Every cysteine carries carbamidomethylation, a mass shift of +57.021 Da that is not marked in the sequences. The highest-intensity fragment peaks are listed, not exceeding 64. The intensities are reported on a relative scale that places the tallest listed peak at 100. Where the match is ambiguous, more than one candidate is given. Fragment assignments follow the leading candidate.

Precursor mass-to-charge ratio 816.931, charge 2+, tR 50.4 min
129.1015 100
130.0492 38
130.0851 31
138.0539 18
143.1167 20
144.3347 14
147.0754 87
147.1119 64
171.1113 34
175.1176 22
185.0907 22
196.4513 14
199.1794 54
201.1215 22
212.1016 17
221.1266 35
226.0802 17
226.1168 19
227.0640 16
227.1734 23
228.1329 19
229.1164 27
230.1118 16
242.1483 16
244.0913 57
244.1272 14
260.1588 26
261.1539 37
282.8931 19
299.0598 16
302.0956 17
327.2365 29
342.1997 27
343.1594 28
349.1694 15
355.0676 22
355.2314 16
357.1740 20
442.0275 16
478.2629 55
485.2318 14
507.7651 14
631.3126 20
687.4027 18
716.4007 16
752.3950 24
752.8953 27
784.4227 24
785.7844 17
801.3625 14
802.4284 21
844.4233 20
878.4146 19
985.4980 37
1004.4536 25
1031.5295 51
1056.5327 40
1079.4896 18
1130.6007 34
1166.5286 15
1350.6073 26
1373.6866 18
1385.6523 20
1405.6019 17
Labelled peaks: 147.08 y1, 260.16 y2, 327.24 b3, 687.40 b7, 802.43 b8, 1031.53 b10, 1130.60 b11, 1373.69 b13, 130.05 y1-NH3, 242.15 y2-H2O, 357.17 y3-H2O, 485.23 y4-H2O, 784.42 b8-H2O, 343.16 VQD internal
Assignment: KVVSSSVDTQVQDIQ
Confidence: 99%
Molecular formula: C68H117N19O27
Calculated mass: 1631.8366 Da
Share of listed intensity explained: 25%
Backbone bonds with an ion: 7 of 14
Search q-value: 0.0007
Source protein: Keratin 99 (LOC115581206, A0A671TU92)
Position in protein: 510-524
Taxon: Sparus aurata
Residues whose order the peaks leave open: K1-V3, S4-V7, T9-Q10, Q12-D13

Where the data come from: Sample: Sparus aurata. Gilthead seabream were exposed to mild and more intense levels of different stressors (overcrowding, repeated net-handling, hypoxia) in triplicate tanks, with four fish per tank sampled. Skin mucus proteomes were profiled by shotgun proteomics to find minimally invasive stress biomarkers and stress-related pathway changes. Experimental condition: material: skin mucus; treatment: hypoxia. Proteolysis was carried out with trypsin. Spectrometer: Q Exactive.